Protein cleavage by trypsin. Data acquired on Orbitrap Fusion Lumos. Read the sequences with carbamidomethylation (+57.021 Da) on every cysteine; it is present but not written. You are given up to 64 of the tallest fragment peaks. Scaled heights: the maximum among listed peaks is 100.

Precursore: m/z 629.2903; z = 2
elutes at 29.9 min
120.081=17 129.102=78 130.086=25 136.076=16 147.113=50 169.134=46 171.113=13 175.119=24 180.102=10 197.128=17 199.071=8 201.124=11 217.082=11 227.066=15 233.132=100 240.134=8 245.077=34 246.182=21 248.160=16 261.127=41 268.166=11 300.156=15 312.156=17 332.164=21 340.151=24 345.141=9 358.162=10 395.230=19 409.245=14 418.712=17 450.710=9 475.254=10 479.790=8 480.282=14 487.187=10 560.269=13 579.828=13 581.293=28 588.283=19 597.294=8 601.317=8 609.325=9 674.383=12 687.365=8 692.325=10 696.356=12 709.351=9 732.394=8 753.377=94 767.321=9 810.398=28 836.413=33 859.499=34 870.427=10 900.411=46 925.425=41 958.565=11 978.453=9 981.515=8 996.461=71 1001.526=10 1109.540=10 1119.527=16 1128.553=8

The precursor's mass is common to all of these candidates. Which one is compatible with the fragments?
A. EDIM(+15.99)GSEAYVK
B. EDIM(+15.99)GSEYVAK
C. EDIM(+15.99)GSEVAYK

The peptide is EDIM(+15.99)GSEAYVK (A). The counts of b and y ions that match are 11 for A, 9 for B and 9 for C.

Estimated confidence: almost certain, 99%
Explained peaks: 129.102 is y1-H2O+, 130.086 is y1-NH3+, 136.076 is Imm-Y, 147.113 is y1+, 217.082 is a2+, 227.066 is b2-H2O+, 245.077 is b2+, 246.182 is y2+, 340.151 is b3-H2O+, 345.141 is internal GSEA, 358.162 is b3+, 409.245 is y3+, 418.712 is y8-CH4SO++, 450.710 is y8++, 480.282 is y4+, 487.187 is b4-H2O+, 609.325 is y5+, 696.356 is y6+, 753.377 is y7+, 836.413 is y8-CH4SO+, 900.411 is y8+
Apparently also in the isolation window: M(+15.99)LADTQGEFTK, charge 2, m/z 628.80; its peaks: 248.160 is y2+, 261.127 is b2+, 332.164 is b3+, 395.230 is y3+, 581.293 is y5+, 709.351 is y6+, 810.398 is y7+, 925.425 is y8+, 996.461 is y9+